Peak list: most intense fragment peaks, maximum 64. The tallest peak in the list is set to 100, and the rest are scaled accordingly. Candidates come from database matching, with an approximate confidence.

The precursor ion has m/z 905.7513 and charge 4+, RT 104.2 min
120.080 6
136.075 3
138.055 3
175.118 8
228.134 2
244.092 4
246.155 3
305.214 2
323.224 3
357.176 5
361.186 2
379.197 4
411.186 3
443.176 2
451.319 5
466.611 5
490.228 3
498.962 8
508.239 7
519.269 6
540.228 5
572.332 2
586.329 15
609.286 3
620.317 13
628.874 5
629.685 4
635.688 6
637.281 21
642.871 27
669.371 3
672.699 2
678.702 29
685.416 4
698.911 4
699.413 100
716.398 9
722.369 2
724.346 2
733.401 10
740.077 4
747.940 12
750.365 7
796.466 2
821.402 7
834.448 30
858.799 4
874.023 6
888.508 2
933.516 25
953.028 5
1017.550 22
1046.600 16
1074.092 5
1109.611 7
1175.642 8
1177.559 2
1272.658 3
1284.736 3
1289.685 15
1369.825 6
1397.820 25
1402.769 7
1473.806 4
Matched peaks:
| m/z | ion |
|---|---|
| 175.118 | y(1) |
| 246.155 | y(2) |
| 519.269 | y(4) |
| 620.317 | y(5) |
| 733.401 | y(6) |
| 834.448 | y(7) |
| 933.516 | y(8) |
| 1046.600 | y(9) |
| 1175.642 | y(10) |
| 1289.685 | y(11) |
| 1402.769 | y(12) |
| 1473.806 | y(13) |
| 586.329 | b(7)++ |
| 1284.736 | b(8) |
| 642.871 | b(8)++ |
| 1397.820 | b(9) |
| 699.413 | b(9)++ |
| 466.611 | b(9)+++ |
| 747.940 | b(10)++ |
| 498.962 | b(10)+++ |
| 796.466 | b(11)++ |
| 888.508 | b(13)++ |
| 953.028 | b(14)++ |
| 635.688 | b(14)+++ |
| 1017.550 | b(15)++ |
| 678.702 | b(15)+++ |
| 1074.092 | b(16)++ |
| 716.398 | b(16)+++ |
| 1109.611 | b(17)++ |
| 740.077 | b(17)+++ |
| 858.799 | b(20)+++ |
| 1272.658 | y(11)-NH3 |
| 1369.825 | a(9) |
| 228.134 | int LN |
| 244.092 | int NE |
| 357.176 | int LNE |
| 379.197 | int PPPS |
| 411.186 | int PPSE |
| 443.176 | int PSEE |
| 508.239 | int PPPSE |
| 540.228 | int PPSEE |
| 637.281 | int PPPSEE |
| 120.080 | imm(F) |
| 305.214 | whole tag |
Proposed peptides: {"(+304.21)-TFRPEVHLLPPPSEELALNELVTLTC(+57.02)LAR": "99%"}
PTMs: a TMTpro tag on the N-terminus and carbamidomethylation on C26
Error: -0.2 ppm
Share of listed intensity explained: 87%
Bonds covered: 20 of 28
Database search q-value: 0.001
Observed mass: 3618.976 Da
Cleavage: one end was not made by the enzyme
Residues the ladder does not order: T1-H7, P12-S13, C26-L27

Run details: The sample analysed here came from Homo sapiens. The digest was prepared with trypsin. For these measurements the instrument was Orbitrap Exploris 480 and fragmentation was done by HCD.